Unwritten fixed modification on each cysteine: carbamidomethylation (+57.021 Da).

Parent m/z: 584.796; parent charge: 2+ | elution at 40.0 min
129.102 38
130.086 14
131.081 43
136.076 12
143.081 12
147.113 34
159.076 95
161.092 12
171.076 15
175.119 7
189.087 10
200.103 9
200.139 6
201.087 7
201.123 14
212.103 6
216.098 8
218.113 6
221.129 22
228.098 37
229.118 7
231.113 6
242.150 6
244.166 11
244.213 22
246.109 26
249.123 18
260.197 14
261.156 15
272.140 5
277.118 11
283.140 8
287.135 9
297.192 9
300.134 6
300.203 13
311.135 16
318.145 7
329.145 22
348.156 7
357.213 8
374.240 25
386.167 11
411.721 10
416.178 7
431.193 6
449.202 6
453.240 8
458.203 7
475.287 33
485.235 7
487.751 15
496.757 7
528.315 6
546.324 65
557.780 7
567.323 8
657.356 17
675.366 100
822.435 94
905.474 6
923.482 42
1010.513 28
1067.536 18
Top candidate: TGSTFEATNIK
Conf.: high
Next best: nothing close
Chemical formula: C50H81N13O19; Theoretical neutral mass: 1167.5772 Da; Bonds covered: 10 of 10; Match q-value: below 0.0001; Protein match: Serine-threonine-isoleucine rich protein (EHI_098510, C4LXD1); Neutral mass: 1167.577 Da; Order taken from the database: none
Identified fragments:
129.102  y1-H2O
130.086  y1-NH3
131.081  a2
147.113  y1
159.076  b2
161.092  int. ST-CO
171.076  int. ST-H2O
189.087  int. ST
201.087  int. EA
216.098  int. TN
218.113  a3
221.129  int. TF-CO
228.098  b3-H2O
231.113  int. TF-H2O
246.109  b3
249.123  int. TF
260.197  y2
277.118  int. FE
287.135  int. ATN
329.145  b4-H2O
348.156  int. FEA
357.213  y3-NH3
374.240  y3
411.721  y7 2+
416.178  int. EATN
449.202  int. TFEA
453.240  y8-H2O 2+
475.287  y4
496.757  y9-H2O 2+
528.315  y5-H2O
546.324  y5
657.356  y6-H2O
675.366  y6
822.435  y7
905.474  y8-H2O
923.482  y8
1010.513  y9
1067.536  y10

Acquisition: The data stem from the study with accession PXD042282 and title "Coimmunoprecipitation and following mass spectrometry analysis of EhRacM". The sample derives from Entamoeba histolytica HM-1:IMSS. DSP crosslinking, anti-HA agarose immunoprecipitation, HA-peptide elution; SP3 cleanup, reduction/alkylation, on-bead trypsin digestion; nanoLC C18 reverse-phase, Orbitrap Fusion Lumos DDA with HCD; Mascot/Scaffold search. The peptides come from proteins digested with trypsin. The peptides were measured on Orbitrap Fusion Lumos.